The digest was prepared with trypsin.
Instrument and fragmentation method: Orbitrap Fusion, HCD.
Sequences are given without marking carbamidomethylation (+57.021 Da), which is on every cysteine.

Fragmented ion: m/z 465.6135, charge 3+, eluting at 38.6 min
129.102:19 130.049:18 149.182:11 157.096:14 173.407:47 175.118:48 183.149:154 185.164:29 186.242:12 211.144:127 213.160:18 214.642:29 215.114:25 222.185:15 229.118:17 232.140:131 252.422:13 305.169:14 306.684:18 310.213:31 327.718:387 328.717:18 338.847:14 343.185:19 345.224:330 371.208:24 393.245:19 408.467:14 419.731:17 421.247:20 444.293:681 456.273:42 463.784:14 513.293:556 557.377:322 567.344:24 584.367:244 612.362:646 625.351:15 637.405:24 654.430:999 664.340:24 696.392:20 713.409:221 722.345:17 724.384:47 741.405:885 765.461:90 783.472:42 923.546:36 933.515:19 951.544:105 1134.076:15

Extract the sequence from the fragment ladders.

The precursor ion (m/z 465.6135, charge 3+) has a neutral mass of 1393.819 Da.

y series, reading in from the C-terminus, initial value water plus a proton (19.018):
y1 175.118: +156.100 = R
y2 232.140: +57.022 = G
y3 345.224: +113.084 = L/I
y4 444.293: +99.069 = V
y5 557.377: +113.084 = L/I
y6 654.430: +97.053 = P
y7 783.472: +129.042 = E
MH+ minus the last y ion: 611.35 = a gap (residues unknown)

b ladder, starting at 1.007 for a proton, read from the N-terminus:
b2 343.185: +342.178 = possibly R + W (order not shown)
b3 456.273: +113.088 = L/I
b4 513.293: +57.020 = G
b5 612.362: +99.069 = V
b6 741.405: +129.043 = E
b8 951.544: +210.139 = possibly L/I + P (order not shown)

These steps get as far as (342.178 Da)LGVEPLVLGR, leaving the gaps open. Leu and Ile weigh the same, so both are written L.

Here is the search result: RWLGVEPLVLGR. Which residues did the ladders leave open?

- RW: calculated 342.180, observed 342.178
The whole peptide comes to 1393.819 Da, against 1393.819 measured.

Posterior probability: 99%
Peaks accounted for:
internal GV-CO: 129.102
internal GV: 157.096
y1: 175.118
internal PL-CO: 183.149
internal LV-CO: 185.164
internal PL: 211.144
internal LV: 213.160
y2-NH3: 215.114
internal VE: 229.118
y2: 232.140
b5^2+: 306.684
internal PLV: 310.213
y6^2+: 327.718
b2: 343.185
y3: 345.224
b6^2+: 371.208
b7^2+: 419.731
y4: 444.293
b3: 456.273
b4: 513.293
y5: 557.377
a5: 584.367
b5: 612.362
y6-NH3: 637.405
y6: 654.430
a6: 713.409
b6-NH3: 724.384
b6: 741.405
y7-H2O: 765.461
y7: 783.472
a8: 923.546
b8: 951.544